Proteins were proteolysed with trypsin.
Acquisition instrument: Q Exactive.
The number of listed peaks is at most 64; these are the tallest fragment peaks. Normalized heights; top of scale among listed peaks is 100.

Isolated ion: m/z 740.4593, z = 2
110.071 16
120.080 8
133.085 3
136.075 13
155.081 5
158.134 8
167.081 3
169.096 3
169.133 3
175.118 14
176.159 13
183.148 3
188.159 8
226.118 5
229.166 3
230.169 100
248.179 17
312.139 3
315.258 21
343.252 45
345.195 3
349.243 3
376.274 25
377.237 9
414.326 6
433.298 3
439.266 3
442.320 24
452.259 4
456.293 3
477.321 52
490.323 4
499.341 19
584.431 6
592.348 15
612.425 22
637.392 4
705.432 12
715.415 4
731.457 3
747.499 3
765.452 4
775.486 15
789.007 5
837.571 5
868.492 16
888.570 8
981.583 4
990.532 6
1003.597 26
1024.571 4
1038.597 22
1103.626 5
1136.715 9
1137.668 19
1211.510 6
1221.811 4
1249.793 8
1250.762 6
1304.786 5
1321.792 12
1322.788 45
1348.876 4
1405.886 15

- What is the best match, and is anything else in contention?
  (tmt)-LVGLYLDTK(tmt)
Assignment confidence: high, 99%
Alternatives: none

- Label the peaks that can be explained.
  376.274 = y1, 477.321 = y2, 592.348 = y3, 705.432 = y4, 868.492 = y5, 981.583 = y6, 1038.597 = y7, 1137.668 = y8, 343.252 = b1, 442.320 = b2, 499.341 = b3, 612.425 = b4, 775.486 = b5, 888.570 = b6, 1003.597 = b7, 315.258 = a1, 414.326 = a2, 584.431 = a4, 731.457 = parent-H2O++, 136.075 = imm(Y), 230.169 = cleaved tag

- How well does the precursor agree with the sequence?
  Compared with the calculated m/z (740.4630), the error amounts to -5.0 ppm.

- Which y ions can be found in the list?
  y1, y2, y3, y4, y5, y6, y7 and y8.

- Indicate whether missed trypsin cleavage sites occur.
  It has none.